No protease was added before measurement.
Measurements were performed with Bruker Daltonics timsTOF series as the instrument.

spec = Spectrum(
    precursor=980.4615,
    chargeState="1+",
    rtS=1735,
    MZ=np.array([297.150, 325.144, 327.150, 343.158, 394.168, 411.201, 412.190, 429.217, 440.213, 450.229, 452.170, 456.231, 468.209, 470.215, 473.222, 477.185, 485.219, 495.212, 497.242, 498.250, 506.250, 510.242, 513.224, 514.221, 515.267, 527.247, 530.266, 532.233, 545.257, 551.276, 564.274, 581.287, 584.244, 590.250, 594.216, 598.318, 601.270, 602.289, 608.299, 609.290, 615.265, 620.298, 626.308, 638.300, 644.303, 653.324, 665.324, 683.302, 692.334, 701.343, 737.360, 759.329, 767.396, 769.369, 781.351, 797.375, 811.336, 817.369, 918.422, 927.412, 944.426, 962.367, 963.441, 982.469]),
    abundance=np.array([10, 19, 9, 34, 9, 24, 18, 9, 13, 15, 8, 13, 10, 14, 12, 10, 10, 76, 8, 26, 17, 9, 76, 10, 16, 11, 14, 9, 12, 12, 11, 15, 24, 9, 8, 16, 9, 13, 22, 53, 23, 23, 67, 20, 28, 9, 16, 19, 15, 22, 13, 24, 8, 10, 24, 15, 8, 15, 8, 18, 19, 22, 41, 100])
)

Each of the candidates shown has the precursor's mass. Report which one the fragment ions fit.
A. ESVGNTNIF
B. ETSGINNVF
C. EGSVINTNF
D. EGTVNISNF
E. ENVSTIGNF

It's E: ENVSTIGNF.

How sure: 99%
Peak labels: 513.224 (b5-H2O), 626.308 (b6-H2O), 963.441 (precursor-NH3), 343.158 (b3), 644.303 (b6), 620.298 (y6-H2O), 701.343 (b7), 638.300 (y6), 683.302 (b7-H2O), 412.190 (b4-H2O), 797.375 (b8-H2O), 450.229 (y4), 737.360 (y7), 551.276 (y5), 514.221 (b5-NH3)